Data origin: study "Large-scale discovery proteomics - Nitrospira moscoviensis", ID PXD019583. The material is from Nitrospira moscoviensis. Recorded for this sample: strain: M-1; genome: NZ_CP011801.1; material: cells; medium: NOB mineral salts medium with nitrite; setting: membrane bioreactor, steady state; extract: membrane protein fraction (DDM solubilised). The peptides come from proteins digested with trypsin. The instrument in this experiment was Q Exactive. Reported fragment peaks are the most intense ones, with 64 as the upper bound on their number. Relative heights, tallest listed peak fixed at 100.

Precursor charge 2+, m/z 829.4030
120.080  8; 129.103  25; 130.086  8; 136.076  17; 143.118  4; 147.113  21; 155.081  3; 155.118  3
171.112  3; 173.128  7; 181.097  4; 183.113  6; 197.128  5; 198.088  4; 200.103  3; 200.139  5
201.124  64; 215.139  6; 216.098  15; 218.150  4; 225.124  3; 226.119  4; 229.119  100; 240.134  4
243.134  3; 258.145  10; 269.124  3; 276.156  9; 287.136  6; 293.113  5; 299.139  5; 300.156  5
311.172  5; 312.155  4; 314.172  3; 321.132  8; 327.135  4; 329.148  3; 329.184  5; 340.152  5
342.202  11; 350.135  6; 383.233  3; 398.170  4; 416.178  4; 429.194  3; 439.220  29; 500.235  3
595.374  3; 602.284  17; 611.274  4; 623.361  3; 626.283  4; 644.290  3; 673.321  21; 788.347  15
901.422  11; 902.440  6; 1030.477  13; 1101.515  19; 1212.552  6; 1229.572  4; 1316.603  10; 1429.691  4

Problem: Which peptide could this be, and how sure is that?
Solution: VELSQAELDAYYEK (99%)

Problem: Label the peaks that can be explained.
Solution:
b2 229.119
a2 201.124
y3 439.220
y1-H2O 129.103
y1 147.113
y5 673.321
y9 1101.515
y4 602.284
immonium Y 136.076
y6 788.347
int(SQ) 216.098
y8 1030.477
b3 342.202
y11 1316.603
y2-H2O 258.145
y2 276.156
y1-NH3 130.086
int(EL-CO) 215.139
int(DAY) 350.135
int(SQA) 287.136
y10-NH3 1212.552
int(LSQ-H2O) 311.172
int(YE) 293.113
int(LDA) 300.156
int(LSQ) 329.184
int(YY-CO) 299.139
int(SQ-H2O) 198.088
int(SQAE) 416.178
int(YY) 327.135
y10 1229.572
y12 1429.691
int(AYY) 398.170
int(AEL) 314.172
int(EL) 243.134
int(QA) 200.103
int(QAE) 329.148
int(EL-H2O) 225.124
int(SQA-H2O) 269.124

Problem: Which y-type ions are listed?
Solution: y1, y2, y3, y4, y5, y6, y8, y9, y10, y11 and y12.

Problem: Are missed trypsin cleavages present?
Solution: None.